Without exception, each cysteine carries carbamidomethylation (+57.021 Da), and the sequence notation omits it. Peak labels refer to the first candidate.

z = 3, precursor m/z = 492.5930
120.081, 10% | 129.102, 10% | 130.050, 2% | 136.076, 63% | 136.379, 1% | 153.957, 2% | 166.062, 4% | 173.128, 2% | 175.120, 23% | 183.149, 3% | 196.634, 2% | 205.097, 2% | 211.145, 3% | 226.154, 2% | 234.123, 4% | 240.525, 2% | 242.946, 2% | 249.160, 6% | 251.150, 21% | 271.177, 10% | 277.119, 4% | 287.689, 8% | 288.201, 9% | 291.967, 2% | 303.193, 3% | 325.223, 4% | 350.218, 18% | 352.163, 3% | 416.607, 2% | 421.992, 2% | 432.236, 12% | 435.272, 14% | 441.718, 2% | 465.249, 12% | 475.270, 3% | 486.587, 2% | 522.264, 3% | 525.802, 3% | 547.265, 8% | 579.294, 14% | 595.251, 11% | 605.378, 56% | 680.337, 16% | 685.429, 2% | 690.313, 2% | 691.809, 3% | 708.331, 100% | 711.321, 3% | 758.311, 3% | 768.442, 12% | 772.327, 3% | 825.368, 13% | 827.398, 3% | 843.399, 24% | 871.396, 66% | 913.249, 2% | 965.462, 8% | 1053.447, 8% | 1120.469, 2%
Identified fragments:
175.12  y1
288.20  y2
435.27  y3
605.38  y5
303.19  y5++
768.44  y6
251.15  b2
350.22  b3
465.25  b4
522.26  b5
579.29  b6
708.33  b7
871.40  b8
271.18  y2-NH3
475.27  y4-NH3
690.31  b7-H2O
680.34  a7
843.40  a8
486.59  precursor-H2O+++
205.10  internal GF
352.16  internal HVN[Deamidated]
120.08  immonium F
136.08  immonium Y
Ranked matches:
1) IHVN[Deamidated]GGEYIGFIR - 0.99
Precursor mass error: +0.2 ppm | Species: Trichoplusia ni | Order not shown by the fragments: I1-H2, I9-G10

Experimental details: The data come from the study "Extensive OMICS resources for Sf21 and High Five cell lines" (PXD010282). Species listed for the study: Spodoptera frugiperda and Trichoplusia ni. Recorded for this sample: strain: High Five; material: cells; extract: tryptic peptides, high pH reversed-phase prefractionated; method: MaxQuant Andromeda peak list, HCD FTMS. Proteins were digested with trypsin. Charge deconvolution was applied to those fragments whose charge was readable.